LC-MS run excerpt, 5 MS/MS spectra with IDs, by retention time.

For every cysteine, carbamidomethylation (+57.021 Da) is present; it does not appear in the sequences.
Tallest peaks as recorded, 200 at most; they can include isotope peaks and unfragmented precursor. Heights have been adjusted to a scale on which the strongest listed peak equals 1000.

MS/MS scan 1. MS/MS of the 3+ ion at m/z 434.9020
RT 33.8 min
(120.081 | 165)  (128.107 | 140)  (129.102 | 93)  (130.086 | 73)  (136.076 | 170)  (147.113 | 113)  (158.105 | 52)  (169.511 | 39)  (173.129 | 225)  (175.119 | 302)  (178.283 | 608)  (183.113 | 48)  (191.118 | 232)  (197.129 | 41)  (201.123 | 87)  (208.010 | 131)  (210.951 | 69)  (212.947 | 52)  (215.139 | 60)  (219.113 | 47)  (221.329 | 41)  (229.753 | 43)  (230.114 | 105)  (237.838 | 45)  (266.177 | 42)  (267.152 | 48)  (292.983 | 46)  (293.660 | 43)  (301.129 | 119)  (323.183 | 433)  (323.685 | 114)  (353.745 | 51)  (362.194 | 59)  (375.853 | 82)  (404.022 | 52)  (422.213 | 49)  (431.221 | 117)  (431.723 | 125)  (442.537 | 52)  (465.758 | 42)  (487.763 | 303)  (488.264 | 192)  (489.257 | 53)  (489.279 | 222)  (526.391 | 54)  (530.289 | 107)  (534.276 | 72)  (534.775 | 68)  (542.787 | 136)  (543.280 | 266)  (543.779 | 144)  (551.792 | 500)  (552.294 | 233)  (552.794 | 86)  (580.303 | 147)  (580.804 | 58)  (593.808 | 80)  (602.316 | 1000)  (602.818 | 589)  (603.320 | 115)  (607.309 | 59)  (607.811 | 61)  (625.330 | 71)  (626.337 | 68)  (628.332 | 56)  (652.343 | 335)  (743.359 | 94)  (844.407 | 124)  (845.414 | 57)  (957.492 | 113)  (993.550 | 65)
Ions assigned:
ion	m/z
y1 +R	175.119
y3 +WQ	489.257
y4++ +R	323.183
y6++ +TD	431.221
y7++ +L	487.763
y8++ +Q	551.792
y9++ +T	602.316
b2 +VT	201.123
y4-NH3	628.332
y5-NH3	743.359
y6-NH3	844.407
y6-H2O++	422.213
y7-NH3	957.492
y8-H2O++	542.787
y8-NH3++	543.280
y9-NH3++	593.808
b2-H2O	183.113
a2	173.129
int(LT-H2O)	197.129
int(LT)	215.139
int(TQ)	230.114
y4++ isotope	323.685
y6++ isotope	431.723
y7++ isotope	488.264
y8-NH3++ isotope	543.779
y8++ isotope	552.294
y8++ 2nd isotope	552.794
y9++ isotope	602.818
y9++ 2nd isotope	603.320
y6-NH3 isotope	845.414
Peptide: VTQLTDRWQR (prob. 98%)
Modifications: none | Share of listed intensity explained: 59% | Order taken from the database: T5-D6, W8-Q9

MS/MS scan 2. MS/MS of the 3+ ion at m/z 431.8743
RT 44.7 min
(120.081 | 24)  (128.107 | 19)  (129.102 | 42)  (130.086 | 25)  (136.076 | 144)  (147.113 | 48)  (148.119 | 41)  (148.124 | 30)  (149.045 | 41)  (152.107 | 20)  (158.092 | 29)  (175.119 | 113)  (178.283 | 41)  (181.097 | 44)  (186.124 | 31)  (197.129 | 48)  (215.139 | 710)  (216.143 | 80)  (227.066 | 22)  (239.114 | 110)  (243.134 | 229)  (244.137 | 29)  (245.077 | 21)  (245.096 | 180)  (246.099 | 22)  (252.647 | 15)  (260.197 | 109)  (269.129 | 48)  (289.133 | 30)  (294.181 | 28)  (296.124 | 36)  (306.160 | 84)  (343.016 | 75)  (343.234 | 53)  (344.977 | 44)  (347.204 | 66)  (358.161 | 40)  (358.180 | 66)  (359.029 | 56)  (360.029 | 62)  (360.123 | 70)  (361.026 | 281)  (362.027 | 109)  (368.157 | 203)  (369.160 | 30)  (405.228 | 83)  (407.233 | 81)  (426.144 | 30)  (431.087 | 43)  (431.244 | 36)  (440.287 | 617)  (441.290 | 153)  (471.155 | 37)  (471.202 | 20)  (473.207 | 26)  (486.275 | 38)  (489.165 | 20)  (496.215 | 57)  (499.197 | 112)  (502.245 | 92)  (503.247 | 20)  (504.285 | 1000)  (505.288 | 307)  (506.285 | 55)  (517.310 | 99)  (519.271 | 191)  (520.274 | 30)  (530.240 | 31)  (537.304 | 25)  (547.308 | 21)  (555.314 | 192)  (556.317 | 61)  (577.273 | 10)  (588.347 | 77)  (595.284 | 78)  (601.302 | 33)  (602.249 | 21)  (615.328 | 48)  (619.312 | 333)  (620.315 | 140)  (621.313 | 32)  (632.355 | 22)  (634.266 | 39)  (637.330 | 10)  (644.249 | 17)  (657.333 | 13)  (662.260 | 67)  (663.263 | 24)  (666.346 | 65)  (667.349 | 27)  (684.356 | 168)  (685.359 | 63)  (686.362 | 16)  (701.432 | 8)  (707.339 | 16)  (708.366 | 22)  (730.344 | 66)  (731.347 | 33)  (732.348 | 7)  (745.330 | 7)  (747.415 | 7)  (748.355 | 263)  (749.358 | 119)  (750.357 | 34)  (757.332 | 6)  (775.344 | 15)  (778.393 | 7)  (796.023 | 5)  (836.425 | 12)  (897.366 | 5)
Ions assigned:
ion	m/z
y1 +R	175.119
y2 +M	306.160
y3 +V	405.228
y4 +N	519.271
y5 +L	632.355
b2 +TH	239.114
b3 +E	368.157
b4 +M	499.197
b5 +Y	662.260
b6 +L	775.344
y1-NH3	158.092
y2-NH3	289.133
y4-NH3	502.245
y5-NH3	615.328
y6-NH3	778.393
b5-H2O	644.249
b6-H2O	757.332
a4	471.202
a5	634.266
immonium Y	136.076
b3 isotope	369.160
y4-NH3 isotope	503.247
y4 isotope	520.274
b5 isotope	663.263
Peptide: THEMYLNVMR (prob. 99%)
Modifications: none | Share of listed intensity explained: 17% | Order taken from the database: T1-H2

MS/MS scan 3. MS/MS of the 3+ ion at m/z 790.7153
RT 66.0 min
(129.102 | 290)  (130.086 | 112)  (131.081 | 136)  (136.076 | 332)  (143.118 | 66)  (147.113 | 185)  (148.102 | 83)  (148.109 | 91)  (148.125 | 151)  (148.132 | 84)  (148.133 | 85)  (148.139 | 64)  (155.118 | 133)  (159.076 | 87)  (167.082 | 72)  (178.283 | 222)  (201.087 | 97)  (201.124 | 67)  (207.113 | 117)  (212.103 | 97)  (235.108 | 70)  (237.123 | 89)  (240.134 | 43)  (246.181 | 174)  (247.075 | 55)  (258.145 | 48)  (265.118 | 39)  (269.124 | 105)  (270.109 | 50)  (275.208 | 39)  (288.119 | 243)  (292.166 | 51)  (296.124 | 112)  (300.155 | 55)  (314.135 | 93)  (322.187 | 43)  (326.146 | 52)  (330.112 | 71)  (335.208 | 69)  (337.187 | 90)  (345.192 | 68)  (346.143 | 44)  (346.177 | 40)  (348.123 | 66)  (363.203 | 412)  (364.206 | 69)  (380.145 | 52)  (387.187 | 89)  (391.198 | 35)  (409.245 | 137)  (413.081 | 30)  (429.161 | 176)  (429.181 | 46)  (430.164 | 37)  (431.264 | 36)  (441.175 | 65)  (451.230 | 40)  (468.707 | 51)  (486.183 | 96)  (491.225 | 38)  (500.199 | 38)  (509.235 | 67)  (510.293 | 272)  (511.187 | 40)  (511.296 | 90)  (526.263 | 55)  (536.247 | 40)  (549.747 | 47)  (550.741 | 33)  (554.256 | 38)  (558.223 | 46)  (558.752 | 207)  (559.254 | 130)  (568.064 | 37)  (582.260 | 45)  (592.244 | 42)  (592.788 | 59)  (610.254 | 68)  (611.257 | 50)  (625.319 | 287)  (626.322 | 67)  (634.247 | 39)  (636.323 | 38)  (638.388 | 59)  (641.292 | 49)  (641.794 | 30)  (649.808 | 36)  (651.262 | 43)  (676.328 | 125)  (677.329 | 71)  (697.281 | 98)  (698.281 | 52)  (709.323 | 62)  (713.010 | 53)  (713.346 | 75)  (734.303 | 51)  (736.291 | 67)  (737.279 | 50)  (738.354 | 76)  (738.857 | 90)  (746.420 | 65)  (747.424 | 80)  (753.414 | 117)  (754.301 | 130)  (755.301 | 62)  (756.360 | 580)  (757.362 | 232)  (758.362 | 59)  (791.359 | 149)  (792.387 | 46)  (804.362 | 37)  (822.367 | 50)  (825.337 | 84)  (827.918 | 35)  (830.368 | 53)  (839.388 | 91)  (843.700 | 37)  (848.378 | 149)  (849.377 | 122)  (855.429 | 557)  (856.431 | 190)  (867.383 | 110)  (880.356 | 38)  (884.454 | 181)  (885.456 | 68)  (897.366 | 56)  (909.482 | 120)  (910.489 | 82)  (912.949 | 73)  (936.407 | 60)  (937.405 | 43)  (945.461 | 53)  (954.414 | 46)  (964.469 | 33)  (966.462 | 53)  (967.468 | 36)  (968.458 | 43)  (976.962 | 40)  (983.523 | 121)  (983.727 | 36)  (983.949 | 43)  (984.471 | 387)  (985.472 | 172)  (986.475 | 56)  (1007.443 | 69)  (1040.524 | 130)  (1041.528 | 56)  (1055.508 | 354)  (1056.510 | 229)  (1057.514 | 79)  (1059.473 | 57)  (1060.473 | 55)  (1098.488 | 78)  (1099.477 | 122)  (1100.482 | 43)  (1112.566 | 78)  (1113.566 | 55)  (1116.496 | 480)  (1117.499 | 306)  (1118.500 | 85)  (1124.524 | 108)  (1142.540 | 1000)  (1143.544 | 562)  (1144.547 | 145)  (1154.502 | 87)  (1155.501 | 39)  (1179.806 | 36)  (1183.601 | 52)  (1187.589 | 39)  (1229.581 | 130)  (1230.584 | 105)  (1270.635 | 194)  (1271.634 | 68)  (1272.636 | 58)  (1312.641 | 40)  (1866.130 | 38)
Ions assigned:
ion	m/z
y1 +K	147.113
y2 +V	246.181
y3 +Y	409.245
y4 +T	510.293
y5 +D	625.319
y6 +M	756.360
y7 +V	855.429
y8 +E	984.471
y9 +A	1055.508
y10 +S	1142.540
y12 +GI	1312.641
b2 +KY	292.166
b3 +A	363.203
b6 +PSE	676.328
y1-H2O	129.102
y1-NH3	130.086
y6-H2O	738.354
y8-H2O	966.462
y10-H2O	1124.524
y16-NH3++	839.388
b3-H2O	345.192
b3-NH3	346.177
b8-NH3	830.368
b11-NH3	1098.488
b11-NH3++	549.747
b13-NH3++	649.808
a3	335.208
int(SA-CO)	131.081
int(SA)	159.076
int(AE)	201.087
int(IS)	201.124
int(YA-CO)	207.113
int(PN)	212.103
int(YA)	235.108
int(TY-CO)	237.123
int(GIS-H2O)	240.134
int(MD)	247.075
int(GIS)	258.145
int(TY)	265.118
int(NGP)	269.124
int(SAE-H2O)	270.109
int(SAE)	288.119
int(PSE-H2O)	296.124
int(AEV)	300.155
int(PSE)	314.135
int(GPNG)	326.146
int(MDT-H2O)	330.112
int(VMD)	346.143
int(MDT)	348.123
int(DTY)	380.145
int(SAEV)	387.187
int(MDTY)	511.187
immonium Y	136.076
b3 isotope	364.206
y4 isotope	511.296
y5 isotope	626.322
b6 isotope	677.329
y6 isotope	757.362
y6 2nd isotope	758.362
y7 isotope	856.431
y8-H2O isotope	967.468
y8 isotope	985.472
y8 2nd isotope	986.475
y9 isotope	1056.510
y9 2nd isotope	1057.514
y10 isotope	1143.544
y10 2nd isotope	1144.547
Peptide: KYAPSENGPNGISAEVMDTYVK (prob. 99%)
Modifications: none | Share of listed intensity explained: 54% | Order taken from the database: K1-Y2, P4-E6, N7-N10, G11-I12

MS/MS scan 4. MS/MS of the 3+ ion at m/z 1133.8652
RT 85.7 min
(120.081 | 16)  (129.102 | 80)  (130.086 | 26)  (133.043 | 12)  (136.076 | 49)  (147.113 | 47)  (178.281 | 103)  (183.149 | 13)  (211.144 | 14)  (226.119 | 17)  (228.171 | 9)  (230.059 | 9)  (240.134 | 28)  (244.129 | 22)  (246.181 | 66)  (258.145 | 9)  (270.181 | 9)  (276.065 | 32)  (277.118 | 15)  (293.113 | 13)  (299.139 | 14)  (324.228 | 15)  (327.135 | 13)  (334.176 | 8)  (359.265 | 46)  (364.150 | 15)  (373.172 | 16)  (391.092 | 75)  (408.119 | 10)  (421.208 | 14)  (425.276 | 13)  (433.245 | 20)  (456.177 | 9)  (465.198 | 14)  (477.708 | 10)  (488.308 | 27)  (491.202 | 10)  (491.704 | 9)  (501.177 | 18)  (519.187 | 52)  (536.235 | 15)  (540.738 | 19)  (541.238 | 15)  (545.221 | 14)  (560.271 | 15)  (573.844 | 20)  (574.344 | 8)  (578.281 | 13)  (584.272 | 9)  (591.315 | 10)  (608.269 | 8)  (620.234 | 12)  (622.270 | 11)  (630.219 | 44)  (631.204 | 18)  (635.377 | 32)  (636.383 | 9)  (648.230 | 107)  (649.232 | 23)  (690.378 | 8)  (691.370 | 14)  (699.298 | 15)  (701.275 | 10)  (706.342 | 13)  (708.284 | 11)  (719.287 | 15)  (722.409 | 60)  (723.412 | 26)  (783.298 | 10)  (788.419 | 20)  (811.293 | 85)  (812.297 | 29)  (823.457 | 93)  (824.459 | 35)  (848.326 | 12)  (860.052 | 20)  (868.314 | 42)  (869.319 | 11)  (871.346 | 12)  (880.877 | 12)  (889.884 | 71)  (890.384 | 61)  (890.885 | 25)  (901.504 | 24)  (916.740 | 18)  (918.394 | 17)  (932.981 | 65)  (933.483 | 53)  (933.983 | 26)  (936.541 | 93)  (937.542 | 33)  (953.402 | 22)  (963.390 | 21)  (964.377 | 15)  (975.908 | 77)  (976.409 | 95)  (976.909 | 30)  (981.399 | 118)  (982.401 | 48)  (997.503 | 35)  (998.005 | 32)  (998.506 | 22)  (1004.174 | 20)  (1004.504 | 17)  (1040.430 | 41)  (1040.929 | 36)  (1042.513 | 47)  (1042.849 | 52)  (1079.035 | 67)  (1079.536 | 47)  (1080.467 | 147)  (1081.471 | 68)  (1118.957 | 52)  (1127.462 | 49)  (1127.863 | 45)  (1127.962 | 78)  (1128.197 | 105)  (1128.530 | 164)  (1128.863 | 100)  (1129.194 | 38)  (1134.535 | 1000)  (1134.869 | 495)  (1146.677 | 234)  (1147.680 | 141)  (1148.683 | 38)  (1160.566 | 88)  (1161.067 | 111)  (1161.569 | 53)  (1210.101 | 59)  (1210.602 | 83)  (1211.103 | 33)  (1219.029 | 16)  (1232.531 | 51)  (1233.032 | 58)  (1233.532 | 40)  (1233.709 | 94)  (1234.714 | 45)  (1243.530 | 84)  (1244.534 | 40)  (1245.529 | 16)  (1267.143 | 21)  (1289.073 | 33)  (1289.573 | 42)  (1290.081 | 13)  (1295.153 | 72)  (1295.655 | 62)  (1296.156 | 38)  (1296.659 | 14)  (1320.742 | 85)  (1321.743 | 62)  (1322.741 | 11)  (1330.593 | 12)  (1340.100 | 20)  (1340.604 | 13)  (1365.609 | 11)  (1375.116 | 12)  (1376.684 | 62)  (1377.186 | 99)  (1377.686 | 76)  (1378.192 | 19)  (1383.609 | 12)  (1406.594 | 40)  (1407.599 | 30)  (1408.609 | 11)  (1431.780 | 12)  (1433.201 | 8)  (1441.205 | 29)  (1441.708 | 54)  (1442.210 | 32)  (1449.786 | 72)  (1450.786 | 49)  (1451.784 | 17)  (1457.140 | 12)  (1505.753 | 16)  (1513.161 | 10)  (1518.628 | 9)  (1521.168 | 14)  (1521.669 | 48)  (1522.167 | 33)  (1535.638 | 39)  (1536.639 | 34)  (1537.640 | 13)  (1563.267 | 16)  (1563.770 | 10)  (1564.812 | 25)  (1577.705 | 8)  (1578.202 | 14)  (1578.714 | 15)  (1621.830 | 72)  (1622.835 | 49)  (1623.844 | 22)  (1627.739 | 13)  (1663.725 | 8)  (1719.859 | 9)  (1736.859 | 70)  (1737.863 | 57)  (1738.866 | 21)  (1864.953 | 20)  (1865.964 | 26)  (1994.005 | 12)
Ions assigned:
ion	m/z
y1 +K	147.113
y2 +V	246.181
y3 +L	359.265
y4 +E	488.308
y5 +F	635.377
y6 +S	722.409
y7 +T	823.457
y8 +L	936.541
y10 +PI	1146.677
y10++	573.844
y11 +S	1233.709
y12 +S	1320.742
y13 +E	1449.786
y14 +D	1564.812
y15 +G	1621.830
y16 +D	1736.859
y17 +K	1864.953
y17++	932.981
y18 +E	1994.005
y18++	997.503
y19++ +Y	1079.035
y20++ +Y	1160.566
y21++ +V	1210.101
y23++ +GI	1295.153
y24++ +Y	1376.684
y25++ +E	1441.205
b2 +CD	276.065
b3 +D	391.092
b4 +K	519.187
b5 +E	648.230
b6 +Y	811.293
b7 +G	868.314
b8 +I	981.399
b8++	491.202
b9 +V	1080.467
b9++	540.738
b10 +Y	1243.530
b10++	622.270
b11 +Y	1406.594
b12 +E	1535.638
b13 +K	1663.725
b14++ +D	889.884
b15++ +G	918.394
b16++ +D	975.908
b17++ +E	1040.430
b19++ +SS	1127.462
b21++ +PI	1232.531
b22++ +L	1289.073
b26++	1521.168
b27++ +L	1577.705
y1-H2O	129.102
y1-NH3	130.086
y2-H2O	228.171
y13-H2O	1431.780
b4-H2O	501.177
b5-H2O	630.219
b5-NH3	631.204
b8-H2O	963.390
b8-NH3	964.377
b14-H2O++	880.877
b19-NH3++	1118.957
b23-H2O++	1330.593
a1	133.043
a5	620.234
a6	783.298
a8	953.402
precursor-H2O+++	1127.863
precursor-NH3+++	1128.197
int(PI-CO)	183.149
int(PI)	211.144
int(KE-H2O)	240.134
int(DK)	244.129
int(KE)	258.145
int(GIV)	270.181
int(FE)	277.118
int(EY)	293.113
int(YY-CO)	299.139
int(PIL)	324.228
int(YY)	327.135
int(YGI)	334.176
int(SFE)	364.150
int(DKE)	373.172
int(KEY)	421.208
int(PILT)	425.276
int(YGIV)	433.245
int(YYE)	456.177
int(TSFE)	465.198
int(DKEY)	536.235
int(YYEK)	584.272
immonium F	120.081
immonium Y	136.076
b8++ isotope	491.704
b9++ isotope	541.238
y10++ isotope	574.344
y5 isotope	636.383
b5 isotope	649.232
y6 isotope	723.412
b6 isotope	812.297
y7 isotope	824.459
b7 isotope	869.319
b14++ isotope	890.384
b14++ 2nd isotope	890.885
y17++ isotope	933.483
y17++ 2nd isotope	933.983
y8 isotope	937.542
b16++ isotope	976.409
b16++ 2nd isotope	976.909
b8 isotope	982.401
y18++ isotope	998.005
y18++ 2nd isotope	998.506
b17++ isotope	1040.929
y19++ isotope	1079.536
b9 isotope	1081.471
b19++ isotope	1127.962
precursor-NH3+++ isotope	1128.530
precursor-NH3+++ 2nd isotope	1128.863
precursor-NH3+++ 3rd isotope	1129.194
y10 isotope	1147.680
y10 2nd isotope	1148.683
y20++ isotope	1161.067
y20++ 2nd isotope	1161.569
y21++ isotope	1210.602
y21++ 2nd isotope	1211.103
b21++ isotope	1233.032
b21++ 2nd isotope	1233.532
y11 isotope	1234.714
b10 isotope	1244.534
b10 2nd isotope	1245.529
b22++ isotope	1289.573
b22++ 2nd isotope	1290.081
y23++ isotope	1295.655
y23++ 2nd isotope	1296.156
y23++ 3rd isotope	1296.659
y12 isotope	1321.743
y12 2nd isotope	1322.741
y24++ isotope	1377.186
y24++ 2nd isotope	1377.686
y24++ 3rd isotope	1378.192
b11 isotope	1407.599
b11 2nd isotope	1408.609
y25++ isotope	1441.708
y25++ 2nd isotope	1442.210
y13 isotope	1450.786
y13 2nd isotope	1451.784
b26++ isotope	1521.669
b26++ 2nd isotope	1522.167
b12 isotope	1536.639
b12 2nd isotope	1537.640
b27++ isotope	1578.202
b27++ 2nd isotope	1578.714
y15 isotope	1622.835
y15 2nd isotope	1623.844
y16 isotope	1737.863
y16 2nd isotope	1738.866
y17 isotope	1865.964
Peptide: CDDKEYGIVYYEKDGDESSPILTSFELVK (prob. 99%)
Modifications: only the fixed ones | Share of listed intensity explained: 74% | Order taken from the database: C1-D2, P20-I21

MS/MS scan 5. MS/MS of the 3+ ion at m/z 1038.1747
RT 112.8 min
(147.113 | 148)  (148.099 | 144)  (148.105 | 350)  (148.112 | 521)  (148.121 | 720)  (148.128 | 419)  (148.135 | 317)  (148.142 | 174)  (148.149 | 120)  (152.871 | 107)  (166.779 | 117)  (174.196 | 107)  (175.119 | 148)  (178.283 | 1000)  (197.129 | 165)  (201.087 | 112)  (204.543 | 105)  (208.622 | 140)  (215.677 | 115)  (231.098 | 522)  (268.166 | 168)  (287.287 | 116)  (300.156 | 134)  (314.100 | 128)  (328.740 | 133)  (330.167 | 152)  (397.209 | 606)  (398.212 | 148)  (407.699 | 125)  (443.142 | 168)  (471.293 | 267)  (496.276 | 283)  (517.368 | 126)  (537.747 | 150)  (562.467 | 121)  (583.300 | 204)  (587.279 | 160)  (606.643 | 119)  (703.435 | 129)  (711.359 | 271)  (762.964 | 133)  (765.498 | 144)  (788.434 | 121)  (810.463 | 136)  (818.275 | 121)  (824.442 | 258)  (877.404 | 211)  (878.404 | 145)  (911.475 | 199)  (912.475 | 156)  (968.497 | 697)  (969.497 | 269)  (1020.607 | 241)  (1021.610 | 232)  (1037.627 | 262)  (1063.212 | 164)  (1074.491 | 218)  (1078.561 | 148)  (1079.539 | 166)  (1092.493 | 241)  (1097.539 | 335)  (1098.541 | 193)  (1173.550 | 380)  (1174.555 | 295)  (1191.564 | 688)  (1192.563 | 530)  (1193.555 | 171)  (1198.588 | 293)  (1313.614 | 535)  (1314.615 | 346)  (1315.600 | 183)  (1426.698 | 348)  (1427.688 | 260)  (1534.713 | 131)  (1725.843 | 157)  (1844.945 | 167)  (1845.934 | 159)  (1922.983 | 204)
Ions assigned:
ion	m/z
y1 +R	175.119
y4 +NFF	583.300
y5 +Q	711.359
y6 +I	824.442
y7 +S	911.475
y8 +G	968.497
y9 +E	1097.539
y10 +T	1198.588
y11 +D	1313.614
y12 +L	1426.698
y15 +AEV	1725.843
b7	877.404
b9 +QS	1092.493
b10 +V	1191.564
b9-H2O	1074.491
b9-H2O++	537.747
b10-H2O	1173.550
b10-H2O++	587.279
int(PVA)	268.166
int(VAE)	300.156
int(LDT)	330.167
int(PVAE)	397.209
int(PVAEV)	496.276
int(PVAE) isotope	398.212
b7 isotope	878.404
y7 isotope	912.475
y8 isotope	969.497
y9 isotope	1098.541
b10-H2O isotope	1174.555
b10 isotope	1192.563
y11 isotope	1314.615
Peptide: HGFM[Oxidation]QFIQSVPVAEVLDTEGSIQNFFR (prob. 99%)
Modifications: oxidation on M4 | Share of listed intensity explained: 47% | Order taken from the database: H1-I7, Q8-S9, P11-V12, A13-V15, N24-F26

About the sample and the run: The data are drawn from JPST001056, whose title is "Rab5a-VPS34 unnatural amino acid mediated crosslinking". The sample was taken from Homo sapiens. Sample conditions: material: SDS-PAGE gel band of crosslinked product (~126 kDa); treatment: crosslinking with Rab5a(Q79L)-GTP carrying BrCO6K at position 84; crosslinking partner: VPS34 alone. Proteolysis was carried out with trypsin. Spectra from Orbitrap Fusion Lumos.